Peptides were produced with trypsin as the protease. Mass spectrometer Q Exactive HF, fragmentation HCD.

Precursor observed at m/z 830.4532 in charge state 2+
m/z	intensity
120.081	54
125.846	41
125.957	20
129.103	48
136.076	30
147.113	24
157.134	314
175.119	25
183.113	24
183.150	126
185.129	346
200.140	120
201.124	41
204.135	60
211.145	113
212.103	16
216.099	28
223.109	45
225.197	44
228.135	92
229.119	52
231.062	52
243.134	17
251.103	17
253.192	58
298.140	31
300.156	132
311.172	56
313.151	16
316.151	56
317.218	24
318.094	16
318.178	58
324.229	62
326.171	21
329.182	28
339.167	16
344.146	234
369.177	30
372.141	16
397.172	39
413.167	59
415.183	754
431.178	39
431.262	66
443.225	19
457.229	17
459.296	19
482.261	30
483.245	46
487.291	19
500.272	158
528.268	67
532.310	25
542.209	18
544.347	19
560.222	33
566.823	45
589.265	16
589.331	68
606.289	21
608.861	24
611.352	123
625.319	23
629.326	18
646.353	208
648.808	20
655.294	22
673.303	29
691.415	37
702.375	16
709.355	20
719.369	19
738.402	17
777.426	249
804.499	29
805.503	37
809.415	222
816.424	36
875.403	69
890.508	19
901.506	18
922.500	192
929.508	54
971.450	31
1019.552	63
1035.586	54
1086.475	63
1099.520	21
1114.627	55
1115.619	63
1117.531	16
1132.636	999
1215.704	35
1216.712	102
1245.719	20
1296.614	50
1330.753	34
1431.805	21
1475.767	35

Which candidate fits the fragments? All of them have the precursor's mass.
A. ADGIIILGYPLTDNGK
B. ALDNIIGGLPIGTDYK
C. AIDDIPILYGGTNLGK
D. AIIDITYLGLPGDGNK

AIDDIPILYGGTNLGK, labeled C. The b and y ion matches total 3 for A, 6 for B, 20 for C and 5 for D.

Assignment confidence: very strong
Matched peaks:
147.113 y1+
204.135 y2+
317.218 y3+
431.262 y4+
532.310 y5+
589.331 y6+
646.353 y7+
809.415 y8+
922.500 y9+
1035.586 y10+
1132.636 y11+
566.823 y11++
1245.719 y12+
1475.767 y14+
185.129 b2+
300.156 b3+
415.183 b4+
528.268 b5+
625.319 b6+
738.402 b7+
129.103 y1-H2O+
629.326 y7-NH3+
1114.627 y11-H2O+
1115.619 y11-NH3+
397.172 b4-H2O+
157.134 a2+
500.272 a5+
183.150 int. IP-CO
201.124 int. ID-CO
211.145 int. IP
216.099 int. TN
229.119 int. ID
231.062 int. DD
324.229 int. IPI
326.171 int. DIP
344.146 int. IDD
457.229 int. IDDI
487.291 int. PILY
136.076 imm Y
Further peaks fit a co-eluting peptide: NLTNPNTVIFLIGNK (2+, m/z 829.47): b2+ 228.135, y3+ 318.178, b3+ 329.182, b4+ 443.225, y5+ 544.347, y6+ 691.415, y7+ 804.499, y11+ 1215.704